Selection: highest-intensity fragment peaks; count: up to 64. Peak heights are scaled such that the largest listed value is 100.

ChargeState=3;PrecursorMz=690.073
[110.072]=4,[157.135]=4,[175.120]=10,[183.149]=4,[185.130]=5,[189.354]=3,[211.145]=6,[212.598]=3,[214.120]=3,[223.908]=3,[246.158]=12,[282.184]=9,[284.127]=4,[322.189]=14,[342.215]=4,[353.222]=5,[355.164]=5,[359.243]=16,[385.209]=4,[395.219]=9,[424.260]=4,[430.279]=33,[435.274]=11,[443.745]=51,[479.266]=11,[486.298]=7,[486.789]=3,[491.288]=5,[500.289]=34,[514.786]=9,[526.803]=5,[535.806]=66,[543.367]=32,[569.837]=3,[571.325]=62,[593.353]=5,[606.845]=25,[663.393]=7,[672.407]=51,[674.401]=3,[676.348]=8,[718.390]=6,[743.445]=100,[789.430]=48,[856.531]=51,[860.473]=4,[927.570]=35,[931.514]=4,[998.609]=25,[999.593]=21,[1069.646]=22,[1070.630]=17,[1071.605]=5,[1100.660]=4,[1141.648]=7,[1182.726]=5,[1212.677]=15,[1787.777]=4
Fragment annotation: 110.072 H immonium, 157.135 a2, 175.120 y1, 183.149 internal LP-CO, 185.130 b2, 211.145 internal LP, 214.120 internal AAA, 246.158 y2, 282.184 internal LPA, 284.127 internal PAD, 322.189 b3, 342.215 y3-NH3, 353.222 internal APLA, 355.164 internal PADA, 359.243 y3, 385.209 internal ALAE, 395.219 b8++, 424.260 internal PLAAA, 430.279 y4, 435.274 b4, 443.745 b9++, 491.288 b10-H2O++, 500.289 b10++, 526.803 b11-H2O++, 535.806 b11++, 543.367 y5, 571.325 b12++, 606.845 b13++, 663.393 b14++, 672.407 y6, 718.390 b7, 743.445 y7, 789.430 b8, 856.531 y8, 927.570 y9, 998.609 y10, 1069.646 y11, 1141.648 b12, 1182.726 y12, 1212.677 b13
Potential peptides:
1. LAHLPADAPLAAALAELALAR | confident
Modifications: none
Elemental formula: C94H158N26O26
Intensity explained: 87%
Source protein: Phosphohydrolase (C3Y92_14415, A0A4P6HQD4)
Location: 68-88

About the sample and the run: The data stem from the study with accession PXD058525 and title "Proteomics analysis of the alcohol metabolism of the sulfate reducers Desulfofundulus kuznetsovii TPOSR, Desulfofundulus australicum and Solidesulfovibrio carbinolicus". Experimental condition: material: cells; genotype: wild type; treatment: electron donor: methanol; dose: 20 mM; medium: sulfate basal medium with cobalt and vitamin B12; time: mid-exponential phase. Protease for the digest: trypsin. Precursors were fragmented using HCD; instrument: Orbitrap Exploris 480.